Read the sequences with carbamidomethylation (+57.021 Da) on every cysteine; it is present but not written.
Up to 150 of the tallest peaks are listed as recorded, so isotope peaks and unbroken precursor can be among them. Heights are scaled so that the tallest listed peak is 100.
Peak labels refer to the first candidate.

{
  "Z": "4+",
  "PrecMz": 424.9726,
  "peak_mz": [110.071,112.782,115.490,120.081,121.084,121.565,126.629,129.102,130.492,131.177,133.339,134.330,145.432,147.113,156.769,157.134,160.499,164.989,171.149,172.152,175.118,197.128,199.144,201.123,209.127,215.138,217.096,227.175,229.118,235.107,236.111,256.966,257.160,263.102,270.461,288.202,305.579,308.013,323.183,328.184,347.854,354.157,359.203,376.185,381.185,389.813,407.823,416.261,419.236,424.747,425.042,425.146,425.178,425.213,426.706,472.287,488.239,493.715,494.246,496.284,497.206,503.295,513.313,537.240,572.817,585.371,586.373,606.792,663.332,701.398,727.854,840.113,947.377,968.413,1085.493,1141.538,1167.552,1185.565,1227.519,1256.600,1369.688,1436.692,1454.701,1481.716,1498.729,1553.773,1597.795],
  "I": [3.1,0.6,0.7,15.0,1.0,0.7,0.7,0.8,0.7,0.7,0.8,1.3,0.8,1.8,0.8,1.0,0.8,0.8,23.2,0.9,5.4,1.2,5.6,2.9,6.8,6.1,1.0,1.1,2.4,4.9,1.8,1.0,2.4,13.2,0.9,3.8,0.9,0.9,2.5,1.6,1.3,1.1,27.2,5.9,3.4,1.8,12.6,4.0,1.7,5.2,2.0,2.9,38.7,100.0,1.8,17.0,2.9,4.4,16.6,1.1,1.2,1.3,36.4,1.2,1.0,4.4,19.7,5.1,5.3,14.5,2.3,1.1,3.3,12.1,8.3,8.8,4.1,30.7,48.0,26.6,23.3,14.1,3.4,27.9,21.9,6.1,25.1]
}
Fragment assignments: 513.313 y4+, 1185.565 y10+, 1256.600 y11+, 1597.795 y14+, 1369.688 y12+, 171.149 a2+, 1498.729 y13+, 199.144 b2+, 175.118 y1+, 1167.552 y10-H2O+, 416.261 y3+, 288.202 y2+, 381.185 y6-H2O++, 110.071 H immonium, 201.123 int VE-CO, 257.160 y4++, 229.118 int VE, 328.184 b3+, 496.284 y4-NH3+, 172.152 a2+ iso1
Sequence: VVEIAPATHLDPQLR with a calcium ion in place of two protons (+37.947 Da) (unlocalised) - 0.90
Observed mass: 1695.861 Da

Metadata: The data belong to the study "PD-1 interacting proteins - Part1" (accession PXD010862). The sample material stems from Mus musculus. The study identifies proteins interacting with the coinhibitory receptor PD-1 in primary mouse CD4+ effector T cells by affinity purification of endogenously Twin-Strep-tagged PD-1 followed by mass spectrometry. Cells from PD-1-OST knock-in mice and from wild-type control mice were left unstimulated or treated with pervanadate for 2, 5 or 15 min, in three independent biological replicates. Conditions of this sample: material: CD4+ effector T cells; extract: Strep-Tactin affinity purification of PD-1 complexes. Protease used: trypsin. MS instrument: Orbitrap Fusion Lumos. The peak lists were processed by MaxQuant, which moves fragments of known charge to their 1+ m/z.